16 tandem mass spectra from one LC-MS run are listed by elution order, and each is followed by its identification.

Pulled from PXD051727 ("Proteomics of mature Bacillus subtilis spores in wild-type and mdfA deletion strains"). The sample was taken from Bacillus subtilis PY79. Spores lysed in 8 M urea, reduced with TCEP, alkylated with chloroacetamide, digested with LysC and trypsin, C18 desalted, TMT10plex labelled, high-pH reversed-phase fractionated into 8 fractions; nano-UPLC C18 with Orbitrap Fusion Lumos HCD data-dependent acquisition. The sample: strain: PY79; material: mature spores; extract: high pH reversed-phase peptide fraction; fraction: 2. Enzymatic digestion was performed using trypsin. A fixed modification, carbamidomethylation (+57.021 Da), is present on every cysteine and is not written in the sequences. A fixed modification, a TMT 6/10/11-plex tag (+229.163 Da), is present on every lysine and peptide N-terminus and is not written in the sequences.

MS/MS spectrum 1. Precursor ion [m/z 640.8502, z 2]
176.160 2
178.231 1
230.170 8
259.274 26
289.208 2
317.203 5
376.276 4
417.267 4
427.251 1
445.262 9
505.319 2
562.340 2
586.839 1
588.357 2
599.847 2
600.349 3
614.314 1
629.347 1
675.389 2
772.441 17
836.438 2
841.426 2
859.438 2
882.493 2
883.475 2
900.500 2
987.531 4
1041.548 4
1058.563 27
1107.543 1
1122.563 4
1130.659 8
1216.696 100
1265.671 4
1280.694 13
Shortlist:
#1 SQPSM(ox)EK: 0.90
Labelled peaks:
- cleaved tag, 230.170
- a1, 289.208
- b1, 317.203
- y1, 376.276
- a2, 417.267
- b2-H2O, 427.251
- b2, 445.262
- y2, 505.319
- y3-CH4SO, 588.357
- b4, 629.347
- y4-CH4SO, 675.389
- y5-CH4SO, 772.441
- y5, 836.438
- b6-CH4SO, 841.426
- y6-CH4SO, 900.500
- prec, 1280.694

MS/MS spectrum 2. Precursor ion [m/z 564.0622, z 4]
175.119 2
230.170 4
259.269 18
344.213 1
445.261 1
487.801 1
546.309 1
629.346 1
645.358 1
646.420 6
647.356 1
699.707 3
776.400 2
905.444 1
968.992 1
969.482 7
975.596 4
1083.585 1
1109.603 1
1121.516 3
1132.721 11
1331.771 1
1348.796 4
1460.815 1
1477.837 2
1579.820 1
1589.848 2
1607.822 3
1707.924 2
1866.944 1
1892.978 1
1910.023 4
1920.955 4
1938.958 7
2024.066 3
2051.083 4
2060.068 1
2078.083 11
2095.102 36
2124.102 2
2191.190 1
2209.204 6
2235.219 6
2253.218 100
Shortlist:
#1 NTTTEETDKEGGKR: 0.99
Labelled peaks:
- y1, 175.119
- cleaved tag, 230.170
- b1, 344.213
- b2, 445.261
- b3, 546.309
- b4-H2O, 629.346
- y4, 646.420
- b4, 647.356
- b5, 776.400
- b6, 905.444
- b8, 1121.516
- y6, 1132.721
- y8-NH3, 1331.771
- y8, 1348.796
- y9-NH3, 1460.815
- y9, 1477.837
- a10, 1579.820
- y10-NH3, 1589.848
- b10, 1607.822
- y11, 1707.924
- y13, 1910.023
- prec, 2253.218

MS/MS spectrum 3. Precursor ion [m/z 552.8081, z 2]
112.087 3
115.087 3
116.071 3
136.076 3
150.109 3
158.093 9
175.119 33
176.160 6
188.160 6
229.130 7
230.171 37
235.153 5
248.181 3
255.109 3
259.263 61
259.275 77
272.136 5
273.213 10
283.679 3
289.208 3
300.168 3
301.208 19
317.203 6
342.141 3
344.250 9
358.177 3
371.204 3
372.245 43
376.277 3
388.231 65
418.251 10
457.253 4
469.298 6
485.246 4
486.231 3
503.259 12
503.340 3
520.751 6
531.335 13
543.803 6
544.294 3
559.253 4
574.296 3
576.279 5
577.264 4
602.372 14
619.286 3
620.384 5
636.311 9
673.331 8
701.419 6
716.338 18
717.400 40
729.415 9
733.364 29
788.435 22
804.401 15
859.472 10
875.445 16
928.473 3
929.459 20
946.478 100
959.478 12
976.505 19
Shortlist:
#1 AAPPYSNR: 0.90
Labelled peaks:
- imm R-NH3, 112.087
- imm Y, 136.076
- y1-NH3, 158.093
- y1, 175.119
- cleaved tag, 230.171
- y2-NH3, 272.136
- a1, 273.213
- b1, 301.208
- a2, 344.250
- internal PPY, 358.177
- b2, 372.245
- b3, 469.298
- prec-H2O^2, 543.803
- prec-NH3^2, 544.294
- internal PPYSN, 559.253
- y5-NH3, 619.286
- y5, 636.311
- a5, 701.419
- y6-NH3, 716.338
- b5, 729.415
- y6, 733.364
- y7, 804.401

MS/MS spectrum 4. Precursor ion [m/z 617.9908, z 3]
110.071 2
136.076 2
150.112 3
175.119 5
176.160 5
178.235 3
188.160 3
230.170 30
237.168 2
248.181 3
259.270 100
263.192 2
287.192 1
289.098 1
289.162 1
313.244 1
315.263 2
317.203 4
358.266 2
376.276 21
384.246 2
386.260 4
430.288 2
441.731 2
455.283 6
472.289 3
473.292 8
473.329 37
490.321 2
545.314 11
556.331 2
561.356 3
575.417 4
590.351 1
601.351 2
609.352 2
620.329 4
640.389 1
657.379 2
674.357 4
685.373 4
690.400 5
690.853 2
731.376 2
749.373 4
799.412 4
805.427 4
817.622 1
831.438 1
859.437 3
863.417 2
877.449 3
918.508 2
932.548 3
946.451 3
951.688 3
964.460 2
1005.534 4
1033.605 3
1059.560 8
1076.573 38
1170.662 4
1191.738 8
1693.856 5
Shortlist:
#1 GVSM(ox)ENTQATDPK: 0.99
Labelled peaks:
- cleaved tag, 230.170
- y2^2, 237.168
- b1, 287.192
- a2, 358.266
- y1, 376.276
- b2, 386.260
- b3-H2O, 455.283
- b3, 473.292
- y2, 473.329
- b4-CH4SO, 556.331
- b4, 620.329
- b5-CH4SO, 685.373
- b5, 749.373
- b6-CH4SO, 799.412
- b6, 863.417
- b7-H2O, 946.451
- b7, 964.460
Probably co-isolated: SLDEGQK (2+, m/z 617.86): b2 430.288, b3 545.314, y3 561.356, b4 674.357, y4 690.400, b5 731.376, y5 805.427, b6 859.437, y6 918.508

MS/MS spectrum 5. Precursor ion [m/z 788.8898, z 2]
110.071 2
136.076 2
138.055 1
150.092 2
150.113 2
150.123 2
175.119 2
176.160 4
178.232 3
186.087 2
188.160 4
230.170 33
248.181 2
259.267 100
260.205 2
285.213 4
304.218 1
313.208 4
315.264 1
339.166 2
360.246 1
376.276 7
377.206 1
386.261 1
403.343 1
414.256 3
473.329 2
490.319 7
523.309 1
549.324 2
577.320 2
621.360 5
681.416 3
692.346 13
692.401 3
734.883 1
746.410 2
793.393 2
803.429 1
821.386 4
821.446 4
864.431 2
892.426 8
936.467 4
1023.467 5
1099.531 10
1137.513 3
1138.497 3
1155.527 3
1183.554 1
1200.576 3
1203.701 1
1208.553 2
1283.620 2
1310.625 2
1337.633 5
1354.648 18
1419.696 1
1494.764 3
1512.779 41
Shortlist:
#1 M(ox)TYDEAMNK: 0.90
Labelled peaks:
- imm Y, 136.076
- cleaved tag, 230.170
- y1, 376.276
- b1, 377.206
- b2-CH4SO, 414.256
- y2, 490.319
- b3-CH4SO, 577.320
- y3, 621.360
- b4-CH4SO, 692.346
- y4, 692.401
- y5-H2O, 803.429
- b5-CH4SO, 821.386
- y5, 821.446
- b6-CH4SO, 892.426
- y6, 936.467
- b7-CH4SO, 1023.467
- y7, 1099.531
- b8-CH4SO, 1137.513
- y8-NH3, 1183.554
- y8, 1200.576

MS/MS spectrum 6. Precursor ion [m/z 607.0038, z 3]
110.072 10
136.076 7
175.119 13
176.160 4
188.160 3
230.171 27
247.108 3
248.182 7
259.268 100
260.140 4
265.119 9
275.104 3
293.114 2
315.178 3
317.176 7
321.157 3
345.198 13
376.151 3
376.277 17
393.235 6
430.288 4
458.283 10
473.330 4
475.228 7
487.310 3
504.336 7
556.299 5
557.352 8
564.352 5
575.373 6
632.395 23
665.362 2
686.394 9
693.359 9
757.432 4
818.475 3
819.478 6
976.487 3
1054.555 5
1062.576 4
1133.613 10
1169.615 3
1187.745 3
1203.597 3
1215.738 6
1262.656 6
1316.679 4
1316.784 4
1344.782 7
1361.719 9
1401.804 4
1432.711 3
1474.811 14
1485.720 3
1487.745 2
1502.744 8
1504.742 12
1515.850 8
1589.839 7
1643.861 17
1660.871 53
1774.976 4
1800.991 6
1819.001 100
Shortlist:
#1 DIVEATKEGNER: 0.99
Labelled peaks:
- y1, 175.119
- cleaved tag, 230.171
- b1, 345.198
- a2, 430.288
- b2, 458.283
- y4, 475.228
- b3, 557.352
- b4, 686.394
- b5, 757.432
- y7, 1062.576
- y8, 1133.613
- a7, 1187.745
- b7, 1215.738
- y9, 1262.656
- a8, 1316.784
- b8, 1344.782
- y10, 1361.719
- b9, 1401.804
- y11, 1474.811
- b10, 1515.850
- prec, 1819.001

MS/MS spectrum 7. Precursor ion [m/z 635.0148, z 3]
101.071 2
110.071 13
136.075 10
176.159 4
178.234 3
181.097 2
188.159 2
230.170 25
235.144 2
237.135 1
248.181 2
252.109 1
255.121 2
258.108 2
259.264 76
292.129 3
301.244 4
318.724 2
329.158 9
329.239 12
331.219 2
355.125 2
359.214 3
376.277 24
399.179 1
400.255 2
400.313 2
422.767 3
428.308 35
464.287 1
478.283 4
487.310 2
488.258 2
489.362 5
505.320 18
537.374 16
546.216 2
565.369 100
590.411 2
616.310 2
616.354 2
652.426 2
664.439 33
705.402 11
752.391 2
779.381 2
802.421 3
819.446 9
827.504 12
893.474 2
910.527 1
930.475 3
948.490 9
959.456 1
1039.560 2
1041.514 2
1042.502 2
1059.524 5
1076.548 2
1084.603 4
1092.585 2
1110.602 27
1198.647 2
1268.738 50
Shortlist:
#1 VVHVYQENAEEK: 0.99
Labelled peaks:
- imm Q, 101.071
- imm H, 110.071
- imm Y, 136.075
- cleaved tag, 230.170
- internal VH, 237.135
- internal QE, 258.108
- internal YQ, 292.129
- a1, 301.244
- b1, 329.239
- y1, 376.277
- a2, 400.313
- b2, 428.308
- b6^2, 478.283
- y2-H2O, 487.310
- y2, 505.320
- a3, 537.374
- b3, 565.369
- y3-H2O, 616.354
- b4, 664.439
- y4, 705.402
- y5-NH3, 802.421
- y5, 819.446
- b5, 827.504
- y6-H2O, 930.475
- y6, 948.490
- y7-NH3, 1059.524
- y7, 1076.548
- b7, 1084.603
- b8, 1198.647

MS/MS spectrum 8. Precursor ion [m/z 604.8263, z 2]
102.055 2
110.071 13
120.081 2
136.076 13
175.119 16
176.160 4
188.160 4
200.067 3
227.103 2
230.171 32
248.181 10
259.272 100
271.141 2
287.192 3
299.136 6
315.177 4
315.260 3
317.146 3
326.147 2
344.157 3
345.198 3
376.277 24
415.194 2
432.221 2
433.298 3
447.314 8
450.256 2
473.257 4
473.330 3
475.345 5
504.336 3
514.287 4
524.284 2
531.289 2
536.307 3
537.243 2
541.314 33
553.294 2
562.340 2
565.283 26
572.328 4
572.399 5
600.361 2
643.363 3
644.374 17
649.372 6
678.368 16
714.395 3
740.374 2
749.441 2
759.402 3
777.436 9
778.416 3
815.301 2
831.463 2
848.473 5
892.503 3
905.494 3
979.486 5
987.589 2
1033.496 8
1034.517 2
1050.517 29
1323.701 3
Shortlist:
#1 GYDIVAGER: 0.99
Labelled peaks:
- imm E, 102.055
- imm Y, 136.076
- y1, 175.119
- cleaved tag, 230.171
- b1, 287.192
- y3-NH3, 344.157
- y4-NH3, 415.194
- y4, 432.221
- b2, 450.256
- y5, 531.289
- b3, 565.283
- y6, 644.374
- b4, 678.368
- a5, 749.441
- y7, 759.402
- b5, 777.436
- b6, 848.473
- b7, 905.494

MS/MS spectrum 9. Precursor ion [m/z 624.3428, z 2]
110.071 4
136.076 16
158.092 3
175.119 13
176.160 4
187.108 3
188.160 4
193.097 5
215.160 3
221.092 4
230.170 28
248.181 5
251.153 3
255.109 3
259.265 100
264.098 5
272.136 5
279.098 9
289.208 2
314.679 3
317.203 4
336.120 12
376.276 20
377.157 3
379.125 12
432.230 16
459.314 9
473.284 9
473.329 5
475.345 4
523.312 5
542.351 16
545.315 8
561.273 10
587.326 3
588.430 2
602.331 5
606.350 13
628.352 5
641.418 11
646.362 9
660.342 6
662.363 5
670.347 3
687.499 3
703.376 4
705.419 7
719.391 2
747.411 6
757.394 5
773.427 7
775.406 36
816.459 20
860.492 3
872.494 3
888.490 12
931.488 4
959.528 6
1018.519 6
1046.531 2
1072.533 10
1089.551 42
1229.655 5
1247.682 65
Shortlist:
#1 SDLTELANR: 0.99
Labelled peaks:
- y1-NH3, 158.092
- y1, 175.119
- cleaved tag, 230.170
- y2-NH3, 272.136
- a1, 289.208
- b1, 317.203
- b2, 432.230
- y4, 473.284
- b3, 545.315
- y5, 602.331
- b4-H2O, 628.352
- b4, 646.362
- y6, 703.376
- a5, 747.411
- b5-H2O, 757.394
- b5, 775.406
- y7, 816.459
- a6, 860.492
- b6, 888.490
- y8, 931.488
- b7, 959.528
- prec, 1247.682

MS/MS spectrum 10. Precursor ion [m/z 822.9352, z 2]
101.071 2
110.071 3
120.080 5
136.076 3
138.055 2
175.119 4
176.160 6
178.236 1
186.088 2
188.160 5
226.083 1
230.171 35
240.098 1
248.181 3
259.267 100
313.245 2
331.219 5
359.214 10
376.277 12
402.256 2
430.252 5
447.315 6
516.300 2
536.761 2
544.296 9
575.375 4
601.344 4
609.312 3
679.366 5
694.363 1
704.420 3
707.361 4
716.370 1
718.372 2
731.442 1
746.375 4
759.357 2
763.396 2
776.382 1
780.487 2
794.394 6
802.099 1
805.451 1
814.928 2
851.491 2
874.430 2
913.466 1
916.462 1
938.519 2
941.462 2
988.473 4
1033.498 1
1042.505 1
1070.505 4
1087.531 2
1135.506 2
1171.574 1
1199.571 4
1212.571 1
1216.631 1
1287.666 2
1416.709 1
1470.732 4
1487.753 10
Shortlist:
#1 EANYSFEQAK: 0.99
Labelled peaks:
- imm Q, 101.071
- imm F, 120.080
- imm Y, 136.076
- cleaved tag, 230.171
- a1, 331.219
- b1, 359.214
- y1, 376.277
- a2, 402.256
- b2, 430.252
- y2, 447.315
- a3, 516.300
- b3, 544.296
- y3, 575.375
- a4, 679.366
- y4, 704.420
- b4, 707.361
- b5-H2O, 776.382
- b5, 794.394
- y5, 851.491
- a6, 913.466
- y6, 938.519
- b6, 941.462
- a7, 1042.505
- b7, 1070.505

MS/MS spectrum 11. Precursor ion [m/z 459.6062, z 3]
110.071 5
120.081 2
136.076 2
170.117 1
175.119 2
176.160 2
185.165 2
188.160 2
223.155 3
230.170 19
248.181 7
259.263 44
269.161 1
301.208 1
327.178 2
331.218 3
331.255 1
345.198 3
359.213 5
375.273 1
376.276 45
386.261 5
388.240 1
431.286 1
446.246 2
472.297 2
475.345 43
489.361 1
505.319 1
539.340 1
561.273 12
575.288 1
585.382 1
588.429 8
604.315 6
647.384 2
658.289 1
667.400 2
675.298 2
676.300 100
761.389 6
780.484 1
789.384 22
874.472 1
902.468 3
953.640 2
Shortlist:
#1 ESDDLLVK: 0.99
Labelled peaks:
- cleaved tag, 230.170
- a1, 331.218
- b1, 359.213
- y1, 376.276
- b2, 446.246
- y2, 475.345
- b3, 561.273
- y3, 588.429
- b4-H2O, 658.289
- b4, 676.300
- a5, 761.389
- b5, 789.384
- a6, 874.472
- b6, 902.468

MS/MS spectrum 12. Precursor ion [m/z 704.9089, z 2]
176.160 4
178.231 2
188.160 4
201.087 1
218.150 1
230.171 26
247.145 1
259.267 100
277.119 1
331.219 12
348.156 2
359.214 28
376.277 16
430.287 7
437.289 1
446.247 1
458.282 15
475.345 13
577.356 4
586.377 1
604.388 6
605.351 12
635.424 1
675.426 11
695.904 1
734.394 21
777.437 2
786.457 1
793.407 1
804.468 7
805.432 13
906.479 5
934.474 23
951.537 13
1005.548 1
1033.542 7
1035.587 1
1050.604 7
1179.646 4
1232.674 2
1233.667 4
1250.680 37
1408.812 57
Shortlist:
#1 EVFEAEVK: 0.99
Labelled peaks:
- internal EA, 201.087
- cleaved tag, 230.171
- internal VF, 247.145
- internal FE, 277.119
- a1, 331.219
- internal FEA, 348.156
- b1, 359.214
- y1, 376.277
- a2, 430.287
- b2, 458.282
- y2, 475.345
- a3, 577.356
- y3-H2O, 586.377
- y3, 604.388
- b3, 605.351
- y4, 675.426
- prec-H2O^2, 695.904
- b4, 734.394
- a5, 777.437
- y5-H2O, 786.457
- y5, 804.468
- b5, 805.432
- a6, 906.479
- b6, 934.474
- y6, 951.537
- a7, 1005.548
- b7, 1033.542
- y7, 1050.604
- prec, 1408.812

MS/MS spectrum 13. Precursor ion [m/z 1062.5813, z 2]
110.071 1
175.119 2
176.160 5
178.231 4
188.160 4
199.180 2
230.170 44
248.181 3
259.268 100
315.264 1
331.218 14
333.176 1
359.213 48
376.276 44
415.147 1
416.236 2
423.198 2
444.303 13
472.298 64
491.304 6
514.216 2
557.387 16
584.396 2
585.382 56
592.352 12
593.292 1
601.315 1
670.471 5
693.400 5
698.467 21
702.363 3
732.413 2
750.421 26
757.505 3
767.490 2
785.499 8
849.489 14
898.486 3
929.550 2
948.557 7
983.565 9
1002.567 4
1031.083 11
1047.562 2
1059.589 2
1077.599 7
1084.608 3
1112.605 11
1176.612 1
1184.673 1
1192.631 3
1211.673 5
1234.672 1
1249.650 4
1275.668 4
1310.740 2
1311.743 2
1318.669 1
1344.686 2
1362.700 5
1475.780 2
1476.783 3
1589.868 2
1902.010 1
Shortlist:
#1 ELIISM(ox)DEVVGTTDK: 0.99
Labelled peaks:
- cleaved tag, 230.170
- a1, 331.218
- b1, 359.213
- y1, 376.276
- a2, 444.303
- b2, 472.298
- y2, 491.304
- a3, 557.387
- b3, 585.382
- y3, 592.352
- a4, 670.471
- y4, 693.400
- b4, 698.467
- y5-H2O, 732.413
- y5, 750.421
- a5, 757.505
- b5-H2O, 767.490
- b5, 785.499
- y6, 849.489
- y7, 948.557
- b7-CH4SO, 983.565
- b7, 1047.562
- y8-H2O, 1059.589
- y8, 1077.599
- b8-CH4SO, 1112.605
- b8, 1176.612
- y9, 1192.631
- b9-CH4SO, 1211.673
- b9, 1275.668
- b10-CH4SO, 1310.740
- b10-CH4SO M+1, 1311.743
- y11-CH4SO, 1362.700
- y12-CH4SO, 1475.780
- y12-CH4SO M+1, 1476.783

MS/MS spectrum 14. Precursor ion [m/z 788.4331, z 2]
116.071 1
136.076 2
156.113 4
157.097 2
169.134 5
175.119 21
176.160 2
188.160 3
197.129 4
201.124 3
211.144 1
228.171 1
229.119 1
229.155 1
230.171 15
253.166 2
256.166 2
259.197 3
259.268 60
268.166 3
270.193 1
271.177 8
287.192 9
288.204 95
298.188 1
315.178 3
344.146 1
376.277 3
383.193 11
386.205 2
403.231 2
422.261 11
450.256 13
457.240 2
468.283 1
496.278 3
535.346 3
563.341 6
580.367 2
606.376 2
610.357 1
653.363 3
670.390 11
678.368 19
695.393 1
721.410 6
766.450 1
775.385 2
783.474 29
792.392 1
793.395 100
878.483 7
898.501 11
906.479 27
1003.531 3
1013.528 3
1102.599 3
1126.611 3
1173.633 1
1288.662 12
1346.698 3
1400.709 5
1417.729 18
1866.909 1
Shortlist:
#1 GYLDDIPVADIR: 0.99
Labelled peaks:
- imm Y, 136.076
- internal PV-CO, 169.134
- y1, 175.119
- internal PV, 197.129
- internal LD-CO, 201.124
- internal IP, 211.144
- internal LD, 229.119
- cleaved tag, 230.171
- a1, 259.197
- internal PVA, 268.166
- y2-H2O, 270.193
- y2-NH3, 271.177
- b1, 287.192
- y2, 288.204
- internal LDD, 344.146
- internal PVAD, 383.193
- y3-NH3, 386.205
- y3, 403.231
- a2, 422.261
- b2, 450.256
- y4-NH3, 457.240
- internal PVADI, 496.278
- a3, 535.346
- b3, 563.341
- y6-NH3, 653.363
- y6, 670.390
- b4, 678.368
- y7-NH3, 766.450
- b5-H2O, 775.385
- y7, 783.474
- b5, 793.395
- a6, 878.483
- y8, 898.501
- b6, 906.479
- b7, 1003.531
- y9, 1013.528
- b8, 1102.599
- y10, 1126.611
- b9, 1173.633
- b10, 1288.662

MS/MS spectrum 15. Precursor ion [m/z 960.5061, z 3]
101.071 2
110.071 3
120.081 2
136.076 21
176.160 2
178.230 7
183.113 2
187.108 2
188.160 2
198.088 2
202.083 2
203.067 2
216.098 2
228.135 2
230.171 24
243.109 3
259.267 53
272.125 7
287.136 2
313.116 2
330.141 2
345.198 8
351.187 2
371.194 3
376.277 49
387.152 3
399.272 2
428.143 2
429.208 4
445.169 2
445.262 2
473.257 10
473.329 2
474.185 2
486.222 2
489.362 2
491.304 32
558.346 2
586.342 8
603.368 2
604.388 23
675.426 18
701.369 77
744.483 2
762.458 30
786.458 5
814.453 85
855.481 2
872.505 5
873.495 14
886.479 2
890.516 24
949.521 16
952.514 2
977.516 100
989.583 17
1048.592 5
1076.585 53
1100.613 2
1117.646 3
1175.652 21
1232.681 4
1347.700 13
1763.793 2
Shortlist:
#1 DQLDLYVVGDVDSNQVQSAIDK: 0.99
Labelled peaks:
- imm Q, 101.071
- imm Y, 136.076
- internal QS-H2O, 198.088
- internal SN, 202.083
- internal DS, 203.067
- internal QS, 216.098
- internal QV, 228.135
- cleaved tag, 230.171
- internal NQ, 243.109
- internal VGD, 272.125
- internal QSA, 287.136
- internal SNQ, 330.141
- b1, 345.198
- internal VVGD, 371.194
- y1, 376.277
- internal GDVD, 387.152
- internal SNQV, 429.208
- internal DSNQ, 445.169
- a2, 445.262
- b2, 473.257
- y2, 491.304
- a3, 558.346
- b3, 586.342
- y3, 604.388
- y4, 675.426
- b4, 701.369
- y5, 762.458
- a5, 786.458
- b5, 814.453
- y6-H2O, 872.505
- y6-NH3, 873.495
- y6, 890.516
- a6, 949.521
- b6, 977.516
- y7, 989.583
- a7, 1048.592
- b7, 1076.585
- y8-NH3, 1100.613
- y8, 1117.646
- b8, 1175.652
- b9, 1232.681
- b10, 1347.700

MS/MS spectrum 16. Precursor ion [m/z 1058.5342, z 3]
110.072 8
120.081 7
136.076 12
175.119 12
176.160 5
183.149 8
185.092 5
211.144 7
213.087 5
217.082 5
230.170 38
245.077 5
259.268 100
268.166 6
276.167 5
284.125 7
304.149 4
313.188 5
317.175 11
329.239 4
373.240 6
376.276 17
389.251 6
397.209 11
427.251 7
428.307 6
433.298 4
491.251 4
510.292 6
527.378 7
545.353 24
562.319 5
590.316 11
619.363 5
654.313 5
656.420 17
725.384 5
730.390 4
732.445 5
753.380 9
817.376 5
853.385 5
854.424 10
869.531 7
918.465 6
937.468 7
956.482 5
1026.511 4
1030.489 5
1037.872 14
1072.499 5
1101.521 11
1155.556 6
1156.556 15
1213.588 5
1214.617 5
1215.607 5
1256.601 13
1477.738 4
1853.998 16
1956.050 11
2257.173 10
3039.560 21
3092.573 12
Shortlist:
#1 M(ox)NYYTTAETPLGELIIAEEEDRITR: 0.90
Labelled peaks:
- imm Y, 136.076
- y1, 175.119
- cleaved tag, 230.170
- y2, 276.167
- y3, 389.251
- b2-CH4SO, 427.251
- b2, 491.251
- y4, 545.353
- b3-CH4SO, 590.316
- b3, 654.313
- b4-CH4SO, 753.380
- b4, 817.376
- b5-CH4SO, 854.424
- y7, 918.465
- b7-CH4SO, 1026.511
- y8-NH3, 1030.489
- b7-H2O, 1072.499
- y9-NH3, 1101.521
- b8-CH4SO, 1155.556
- b9-CH4SO, 1256.601
- y16, 1853.998